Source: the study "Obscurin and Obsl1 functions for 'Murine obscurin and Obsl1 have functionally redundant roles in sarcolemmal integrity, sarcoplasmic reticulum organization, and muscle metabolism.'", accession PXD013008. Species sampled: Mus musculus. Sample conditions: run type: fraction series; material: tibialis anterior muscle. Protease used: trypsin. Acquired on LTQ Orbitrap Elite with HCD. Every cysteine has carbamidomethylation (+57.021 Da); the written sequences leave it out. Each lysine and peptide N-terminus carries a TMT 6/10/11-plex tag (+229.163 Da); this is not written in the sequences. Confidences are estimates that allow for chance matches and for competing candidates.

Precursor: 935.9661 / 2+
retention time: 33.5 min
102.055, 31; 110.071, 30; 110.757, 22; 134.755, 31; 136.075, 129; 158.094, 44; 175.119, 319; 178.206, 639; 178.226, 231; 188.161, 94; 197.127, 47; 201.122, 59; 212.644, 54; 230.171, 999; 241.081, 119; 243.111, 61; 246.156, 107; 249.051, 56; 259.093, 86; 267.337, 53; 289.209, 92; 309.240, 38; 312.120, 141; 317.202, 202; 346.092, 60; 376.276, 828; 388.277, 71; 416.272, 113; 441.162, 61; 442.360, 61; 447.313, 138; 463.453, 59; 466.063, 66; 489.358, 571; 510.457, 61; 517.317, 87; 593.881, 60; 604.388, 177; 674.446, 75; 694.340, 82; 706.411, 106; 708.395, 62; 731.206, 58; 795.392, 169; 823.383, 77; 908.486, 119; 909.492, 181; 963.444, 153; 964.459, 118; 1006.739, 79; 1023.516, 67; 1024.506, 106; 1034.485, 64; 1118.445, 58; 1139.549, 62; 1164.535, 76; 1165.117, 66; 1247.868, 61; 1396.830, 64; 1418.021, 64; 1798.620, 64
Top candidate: SVTTDDDAEYTVVAR
Estimated confidence: 99%
Monoisotopic mass: 1869.9159 Da | Backbone bonds with an ion: 9 of 14 | Protein match: Titin (Ttn, A2ASS6) | Protein positions: 33542-33556 | Organism: Mus musculus | Observed mass: 1869.918 Da | Stretches of unproven order: T4-D6, Y10-V13
Peaks accounted for:
175.12: y1 +R
246.16: y2 +A
708.40: y6
908.49: y8 +AE
1023.52: y9 +D
317.20: b1 +S
416.27: b2 +V
517.32: b3 +T
963.44: b7
1034.49: b8 +A
158.09: y1-NH3
289.21: a1
388.28: a2
102.06: Imm-E
136.08: Imm-Y
230.17: tag ion